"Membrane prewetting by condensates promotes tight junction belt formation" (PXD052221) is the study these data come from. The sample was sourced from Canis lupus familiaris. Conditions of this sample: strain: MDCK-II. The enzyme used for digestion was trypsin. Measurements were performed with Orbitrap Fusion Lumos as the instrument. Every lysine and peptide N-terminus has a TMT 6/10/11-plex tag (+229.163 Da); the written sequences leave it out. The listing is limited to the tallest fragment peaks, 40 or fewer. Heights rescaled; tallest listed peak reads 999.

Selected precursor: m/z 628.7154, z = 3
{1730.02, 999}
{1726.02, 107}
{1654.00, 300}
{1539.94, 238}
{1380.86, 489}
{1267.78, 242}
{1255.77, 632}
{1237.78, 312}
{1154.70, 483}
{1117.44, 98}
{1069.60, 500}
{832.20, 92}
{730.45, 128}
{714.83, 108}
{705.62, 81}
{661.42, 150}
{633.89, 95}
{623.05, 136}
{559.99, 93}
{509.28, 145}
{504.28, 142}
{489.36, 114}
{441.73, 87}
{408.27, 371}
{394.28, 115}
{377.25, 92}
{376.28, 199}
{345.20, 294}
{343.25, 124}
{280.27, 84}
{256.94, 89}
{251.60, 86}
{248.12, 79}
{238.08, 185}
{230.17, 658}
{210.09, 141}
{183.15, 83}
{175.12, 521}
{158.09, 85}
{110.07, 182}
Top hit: DLKPQNLLISER
P(correct): 99%
Formula: C78[13C]8H148N20[15N]2O24 | Monoisotopic mass: 1883.1246 Da | Precursor error: -0.1 ppm | Intensity explained: 47%
Annotation: 230.17 -> tag ion | 175.12 -> y1 | 1069.60 -> y9 | 1380.86 -> b8 | 1154.70 -> b6 | 408.27 -> b3 2+ | 345.20 -> b1 | 1267.78 -> b7 | 1539.94 -> y11 | 504.28 -> y4 | 623.05 -> p-NH3 3+ | 730.45 -> y6 | 158.09 -> y1-NH3